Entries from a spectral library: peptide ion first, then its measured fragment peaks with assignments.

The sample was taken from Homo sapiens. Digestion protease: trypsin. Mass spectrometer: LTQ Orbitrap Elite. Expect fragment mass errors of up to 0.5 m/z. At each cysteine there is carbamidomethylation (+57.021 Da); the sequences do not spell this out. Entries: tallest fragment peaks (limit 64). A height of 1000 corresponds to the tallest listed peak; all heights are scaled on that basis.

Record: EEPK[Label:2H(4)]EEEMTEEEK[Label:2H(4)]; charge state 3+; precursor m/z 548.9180
```
[181.0,11]
[213.1,15]
[238.0,12]
[240.0,12]
[241.0,27] = b2-H2O+
[259.0,15]
[280.5,21]
[309.1,42] = b5++
[320.5,38]
[369.1,11]
[376.5,18]
[385.5,52] = y6++
[391.1,20]
[428.2,16]
[429.2,46] = b7-H2O++
[457.0,57]
[462.4,21]
[463.2,202] = y11+++
[516.1,43]
[531.1,269]
[533.9,56]
[536.4,116]
[537.0,1000]
[538.2,90]
[539.6,577]
[589.3,15]
[600.4,17]
[617.3,19]
[634.9,15]
[638.2,15]
[639.2,167] = y5+
[640.3,43] = y5+ 13C
[666.1,17]
[684.9,41] = y11-H2O++
[693.2,34]
[694.0,211] = y11++
[709.4,21]
[728.3,29] = b6-H2O+
[731.7,62]
[766.5,17]
[770.3,76] = y6+
[771.3,13] = y6+ 13C
[838.4,11]
[839.4,15]
[856.4,15]
[857.3,128] = b7-H2O+
[858.4,40] = b7-H2O+ 13C
[859.5,16]
[868.5,23]
[988.4,27] = b8-H2O+
[989.7,11]
```
Assignment confidence: 99%

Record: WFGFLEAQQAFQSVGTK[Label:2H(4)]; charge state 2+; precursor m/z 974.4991
```
[309.3,128] = y3+
[391.3,123] = b3+
[495.4,271] = y5+
[594.3,133]
[606.2,211]
[623.3,383] = y6+
[651.3,198] = b5+
[654.6,251]
[725.4,167]
[762.2,203]
[763.3,190]
[767.8,235]
[768.5,305]
[770.6,576] = y7+
[771.4,178] = y7+ 13C
[780.4,267] = b6+
[808.3,265]
[824.4,224] = y8-NH3+
[840.6,214]
[841.5,614] = y8+
[842.5,318] = y8+ 13C
[843.7,179]
[851.4,203] = b7+
[852.4,175]
[942.9,214]
[951.6,302]
[952.5,558] = y9-NH3+
[953.6,303] = y9-NH3+ 13C
[956.4,530]
[957.5,675]
[958.5,225]
[965.4,275] = parent-H2O++
[1077.6,142]
[1080.6,198] = y10-NH3+
[1090.6,296] = b9-NH3+
[1091.6,264]
[1097.6,611] = y10+
[1098.8,242] = y10+ 13C
[1107.5,246] = b9+
[1108.5,167] = b9+ 13C
[1151.6,166] = y11-NH3+
[1152.5,153]
[1167.5,141]
[1168.7,1000] = y11+
[1169.6,497] = y11+ 13C
[1170.6,157]
[1178.7,320] = b10+
[1203.7,149]
[1248.6,201]
[1295.6,126]
[1297.7,931] = y12+
[1298.8,340] = y12+ 13C
[1300.0,218]
[1325.6,123] = b11+
[1410.8,392] = y13+
[1411.8,138] = y13+ 13C
[1453.7,185] = b12+
[1534.9,411]
[1535.9,387]
[1537.0,212]
[1614.9,218] = y15+
[1616.0,128] = y15+ 13C
[1640.0,209]
[1641.0,155]
```
Assignment confidence: 99%

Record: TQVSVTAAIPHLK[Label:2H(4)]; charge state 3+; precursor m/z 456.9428
```
[157.1,18]
[171.2,18]
[181.1,44]
[185.1,35]
[187.1,27]
[195.1,49]
[199.1,37]
[212.0,26]
[213.0,22]
[214.1,18]
[227.1,41]
[228.1,19]
[230.1,199] = b2+
[231.0,23]
[235.1,24]
[237.1,23]
[242.1,19]
[249.4,44]
[300.2,31]
[306.2,33] = y5++
[329.2,57] = b3+
[335.2,71]
[337.2,52]
[341.6,76]
[343.9,45]
[371.1,75]
[377.2,60] = y7++
[379.8,119] = b8++
[428.0,138] = y8++
[431.1,151]
[435.3,97]
[436.3,102] = b9++
[438.2,90]
[439.1,157]
[442.0,114]
[447.8,516]
[494.4,62]
[497.3,76] = b5-H2O+
[498.4,604] = y4+
[499.3,109] = y4+ 13C
[520.8,165] = y10++
[552.0,152]
[561.6,52]
[568.8,66]
[570.0,229]
[570.6,1000] = y11++
[598.3,52]
[611.5,110] = y5+
[625.7,49]
[634.5,55] = y12++
[682.5,113] = y6+
[684.5,49]
[685.4,95]
[686.4,49]
[687.6,65]
[700.3,40]
[740.4,87] = b8-H2O+
[741.4,58]
[753.5,50] = y7+
[758.4,142] = b8+
[759.4,55] = b8+ 13C
[797.5,28]
[798.5,31]
[854.5,33] = y8+
```
Assignment confidence: 99%

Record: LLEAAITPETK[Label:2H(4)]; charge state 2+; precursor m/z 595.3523
```
[175.0,67]
[197.1,36]
[199.1,65]
[227.3,104] = b2+
[266.2,42]
[284.2,33]
[285.3,53]
[288.1,38]
[294.2,54]
[323.2,49]
[341.1,40]
[356.2,56] = b3+
[357.4,39]
[367.2,58]
[417.3,150]
[427.2,72] = b4+
[438.0,166]
[446.0,132]
[478.3,310] = y4+
[480.4,240] = b5-H2O+
[484.4,249]
[498.4,204] = b5+
[500.3,187]
[501.3,151]
[502.4,111]
[560.3,146]
[564.3,171]
[577.4,349]
[578.4,342]
[579.4,460] = y5+
[580.4,177] = y5+ 13C
[583.6,165]
[586.8,1000] = parent-H2O++
[629.4,108]
[689.4,142]
[690.4,104]
[692.5,319] = y6+
[693.5,94] = y6+ 13C
[707.4,212]
[712.5,188] = b7+
[722.2,99]
[763.5,238] = y7+
[764.5,62] = y7+ 13C
[776.0,152]
[778.5,113]
[829.1,41]
[833.7,222]
[834.6,201]
[835.7,72]
[874.6,49]
[889.5,50]
[890.6,209]
[891.6,102]
[917.6,61]
[918.6,45]
[963.7,238] = y9+
[964.6,123] = y9+ 13C
[977.7,44]
[978.6,46]
[988.6,141]
[989.7,65]
[1016.7,310]
[1017.7,171]
[1034.7,36]
```
Assignment confidence: 99%

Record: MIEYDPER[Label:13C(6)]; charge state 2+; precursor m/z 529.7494
```
[172.1,60]
[181.1,37] = y1+
[186.1,33]
[215.1,22]
[217.1,303] = a2+
[219.1,128]
[220.1,29]
[226.3,17]
[233.1,20]
[243.2,25]
[245.1,210] = b2+
[247.1,101]
[248.2,32]
[249.2,146]
[261.2,76]
[277.1,169]
[278.1,73]
[295.2,57]
[334.1,20]
[335.2,18]
[340.2,65]
[360.2,41]
[362.2,45]
[374.2,171] = b3+
[394.3,78]
[407.3,191] = y3+
[419.3,52]
[449.3,62]
[452.4,45]
[507.6,160]
[511.2,219]
[517.7,147]
[518.4,183]
[519.9,563]
[520.9,364]
[522.4,118] = y4+
[539.4,325]
[571.9,38]
[575.5,38]
[591.0,58]
[608.5,87]
[618.7,101]
[638.6,40]
[652.3,116] = b5+
[655.5,69]
[663.4,46]
[685.4,342] = y5+
[686.4,36] = y5+ 13C
[694.7,58]
[695.5,69]
[702.6,33]
[719.4,32]
[723.4,32]
[762.5,52]
[780.5,475]
[781.5,210]
[810.6,399]
[811.6,197]
[812.5,56]
[813.4,53]
[814.5,1000] = y6+
[815.5,111] = y6+ 13C
[909.6,24] = y7-H2O+
[927.6,93] = y7+
```
Assignment confidence: 99%